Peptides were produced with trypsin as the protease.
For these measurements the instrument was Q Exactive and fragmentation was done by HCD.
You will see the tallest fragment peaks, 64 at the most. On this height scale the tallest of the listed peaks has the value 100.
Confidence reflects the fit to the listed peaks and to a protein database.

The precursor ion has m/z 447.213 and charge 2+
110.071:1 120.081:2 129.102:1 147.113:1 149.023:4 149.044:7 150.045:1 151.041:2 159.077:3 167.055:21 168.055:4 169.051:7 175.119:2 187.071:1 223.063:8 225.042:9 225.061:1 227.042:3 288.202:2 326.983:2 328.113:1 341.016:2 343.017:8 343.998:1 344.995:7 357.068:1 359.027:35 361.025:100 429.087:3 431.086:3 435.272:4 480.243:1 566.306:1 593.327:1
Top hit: [Gln->pyro-Glu]-QTDMFIR - 90%
Chemical formula: C39H60N10O12S
Monoisotopic mass: 892.4113 Da
Bonds covered: 4 of 6
Precursor neutral mass: 892.411 Da
What each peak is:
120.08,F immonium
175.12,y1
288.20,y2
328.11,b3
435.27,y3
566.31,y4